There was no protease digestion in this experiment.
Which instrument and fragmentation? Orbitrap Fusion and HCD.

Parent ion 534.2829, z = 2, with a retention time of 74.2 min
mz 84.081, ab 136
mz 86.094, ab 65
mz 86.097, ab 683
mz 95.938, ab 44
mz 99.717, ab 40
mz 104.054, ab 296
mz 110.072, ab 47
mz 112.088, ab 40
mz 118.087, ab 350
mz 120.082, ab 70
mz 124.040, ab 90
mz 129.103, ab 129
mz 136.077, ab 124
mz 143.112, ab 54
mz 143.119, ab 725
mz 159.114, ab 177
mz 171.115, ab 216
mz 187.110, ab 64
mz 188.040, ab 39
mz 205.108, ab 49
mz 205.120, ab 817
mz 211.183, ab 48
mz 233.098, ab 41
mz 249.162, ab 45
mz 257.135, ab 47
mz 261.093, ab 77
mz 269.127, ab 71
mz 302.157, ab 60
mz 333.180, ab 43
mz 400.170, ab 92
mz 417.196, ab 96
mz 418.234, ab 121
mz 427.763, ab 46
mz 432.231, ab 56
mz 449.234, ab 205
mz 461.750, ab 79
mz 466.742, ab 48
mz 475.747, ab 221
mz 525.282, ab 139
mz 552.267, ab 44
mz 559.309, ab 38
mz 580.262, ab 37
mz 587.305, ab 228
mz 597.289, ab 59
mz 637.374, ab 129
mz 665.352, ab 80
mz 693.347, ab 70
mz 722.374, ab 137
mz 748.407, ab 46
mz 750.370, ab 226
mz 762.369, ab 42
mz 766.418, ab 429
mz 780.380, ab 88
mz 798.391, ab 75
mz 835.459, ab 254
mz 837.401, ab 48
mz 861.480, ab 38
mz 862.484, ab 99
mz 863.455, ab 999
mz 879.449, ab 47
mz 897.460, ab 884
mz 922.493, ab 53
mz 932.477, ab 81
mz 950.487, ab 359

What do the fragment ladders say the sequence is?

Precursor m/z 534.2829, charge 2+, neutral mass 1066.551 Da.

For the y series, read from the C-terminus and start from water plus a proton (19.018):
y1 118.087: +99.069 = V
y2 205.120: +87.033 = S
y? 637.374: +432.254 = a gap, left open
y? 766.418: +129.044 = E
y? 897.460: +131.042 = M
What is left from the last y ion to MH+: 170.10 = a mass that would fit A + V, or G + L/I

For the b series, read from the N-terminus and start from a proton (1.007):
b2 171.115: +170.108 = a mass that would fit A + V, or G + L/I
b3 302.157: +131.042 = M
b5 587.305: +285.148 = a mass that would fit E + R, or V + W
b6 750.370: +163.065 = Y
b7 863.455: +113.085 = L/I
b8 950.487: +87.032 = S
Subtract the last b ion from the whole peptide (MH+, less water): 99.06 = V

Joining the ladders at b 587.305 and y 637.374: 156.11 = R

Result: [gap 170.108]MERYLSV, incomplete where a mass is shown. Any L could be I.

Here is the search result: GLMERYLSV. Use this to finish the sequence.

Gap 170.108 -> GL (170.106)
Its calculated mass is 1066.548 Da, and the precursor gives 1066.551.

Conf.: very high, 99%
Annotated peaks: 118.087: y1 | 205.120: y2 | 637.374: y5 | 766.418: y6 | 897.460: y7 | 449.234: y7++ | 171.115: b2 | 302.157: b3 | 587.305: b5 | 750.370: b6 | 863.455: b7 | 432.231: b7++ | 950.487: b8 | 475.747: b8++ | 187.110: y2-H2O | 748.407: y6-H2O | 879.449: y7-H2O | 932.477: b8-H2O | 466.742: b8-H2O++ | 143.119: a2 | 559.309: a5 | 722.374: a6 | 835.459: a7 | 922.493: a8 | 525.282: precursor-H2O++ | 233.098: internal ME-CO | 261.093: internal ME | 417.196: internal MER | 580.262: internal MERY | 86.097: imm L/I | 104.054: imm M | 112.088: imm R-NH3 | 136.077: imm Y